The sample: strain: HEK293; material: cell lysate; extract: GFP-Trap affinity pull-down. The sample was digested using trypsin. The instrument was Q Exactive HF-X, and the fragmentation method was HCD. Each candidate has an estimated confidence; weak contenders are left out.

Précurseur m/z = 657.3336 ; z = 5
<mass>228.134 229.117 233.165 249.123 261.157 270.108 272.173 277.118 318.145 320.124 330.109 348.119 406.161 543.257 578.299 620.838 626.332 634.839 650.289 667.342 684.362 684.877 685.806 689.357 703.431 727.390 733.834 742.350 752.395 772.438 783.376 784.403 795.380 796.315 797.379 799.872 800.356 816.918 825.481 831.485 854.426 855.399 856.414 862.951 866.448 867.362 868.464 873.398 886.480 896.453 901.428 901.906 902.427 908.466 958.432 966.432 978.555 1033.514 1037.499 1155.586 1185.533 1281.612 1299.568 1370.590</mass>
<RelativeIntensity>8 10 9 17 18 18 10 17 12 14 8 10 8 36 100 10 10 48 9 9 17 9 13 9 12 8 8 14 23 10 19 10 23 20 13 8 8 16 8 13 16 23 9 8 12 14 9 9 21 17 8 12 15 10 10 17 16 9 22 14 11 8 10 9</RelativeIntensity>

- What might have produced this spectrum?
  THLGHLLNPGDLVLGFDLANCNLNDEHVNK [99%]

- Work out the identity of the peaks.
  261.16 (y2); 626.33 (y5); 855.40 (y7); 1185.53 (y10); 1299.57 (y11); 650.29 (y11^2); 1370.59 (y12); 685.81 (y12^2); 742.35 (y13^2); 799.87 (y14^2); 873.40 (y15^2); 901.91 (y16^2); 772.44 (b7); 886.48 (b8); 1155.59 (b11); 578.30 (b11^2); 634.84 (b12^2); 684.36 (b13^2); 733.83 (y13-NH3^2); 868.46 (b8-H2O); 270.11 (internal-PGD); 320.12 (internal-GFD)

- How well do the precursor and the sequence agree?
  Referenced to the computed m/z of 657.3323, the error is +2.0 ppm.

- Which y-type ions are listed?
  y2, y5, y7, y10, y11, y12, y13, y14, y15 and y16.